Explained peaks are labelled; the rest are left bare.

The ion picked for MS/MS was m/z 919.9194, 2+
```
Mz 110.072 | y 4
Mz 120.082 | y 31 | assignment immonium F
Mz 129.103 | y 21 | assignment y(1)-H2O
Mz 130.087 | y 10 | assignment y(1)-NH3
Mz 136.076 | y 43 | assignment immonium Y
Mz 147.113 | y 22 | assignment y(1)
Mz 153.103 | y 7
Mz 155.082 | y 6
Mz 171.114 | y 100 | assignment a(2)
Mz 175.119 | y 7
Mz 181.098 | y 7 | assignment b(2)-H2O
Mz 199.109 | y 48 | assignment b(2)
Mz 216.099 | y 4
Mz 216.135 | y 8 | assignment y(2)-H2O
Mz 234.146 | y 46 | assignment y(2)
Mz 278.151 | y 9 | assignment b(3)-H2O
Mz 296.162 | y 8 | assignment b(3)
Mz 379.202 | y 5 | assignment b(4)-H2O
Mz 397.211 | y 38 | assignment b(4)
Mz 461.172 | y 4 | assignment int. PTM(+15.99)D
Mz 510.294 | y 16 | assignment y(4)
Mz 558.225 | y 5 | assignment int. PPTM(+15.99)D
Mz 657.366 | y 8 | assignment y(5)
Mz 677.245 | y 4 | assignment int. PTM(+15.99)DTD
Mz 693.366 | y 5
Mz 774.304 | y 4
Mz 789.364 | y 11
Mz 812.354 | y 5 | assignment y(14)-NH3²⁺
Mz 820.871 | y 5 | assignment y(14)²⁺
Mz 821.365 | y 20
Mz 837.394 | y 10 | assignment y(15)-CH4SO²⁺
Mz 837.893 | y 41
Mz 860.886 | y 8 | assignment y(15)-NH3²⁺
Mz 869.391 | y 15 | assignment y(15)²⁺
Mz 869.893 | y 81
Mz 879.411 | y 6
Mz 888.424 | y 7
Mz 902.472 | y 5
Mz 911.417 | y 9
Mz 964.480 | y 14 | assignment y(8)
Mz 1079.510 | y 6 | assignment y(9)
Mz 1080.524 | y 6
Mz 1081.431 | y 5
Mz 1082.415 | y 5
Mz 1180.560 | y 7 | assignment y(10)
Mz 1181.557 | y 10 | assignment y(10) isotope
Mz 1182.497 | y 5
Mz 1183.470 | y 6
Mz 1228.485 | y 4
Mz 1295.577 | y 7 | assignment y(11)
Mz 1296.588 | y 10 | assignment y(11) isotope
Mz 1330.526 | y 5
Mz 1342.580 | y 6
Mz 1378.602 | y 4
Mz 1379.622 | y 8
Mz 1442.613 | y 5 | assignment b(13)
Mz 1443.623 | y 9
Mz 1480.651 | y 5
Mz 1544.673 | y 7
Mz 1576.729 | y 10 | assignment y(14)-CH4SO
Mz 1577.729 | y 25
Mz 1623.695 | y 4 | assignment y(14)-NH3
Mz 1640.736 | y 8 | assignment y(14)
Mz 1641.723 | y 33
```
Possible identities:
1) TPPTM(+15.99)DTDGSYFLYSK - 99%
Modified residues: oxidation on M5
Calculated mass: 1837.8080 Da
Explained intensity: 62%
Bond coverage: 13 of 15
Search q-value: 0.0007

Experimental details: The sample material stems from Homo sapiens. Proteins were proteolysed with trypsin. Instrument and fragmentation method: Q Exactive, HCD.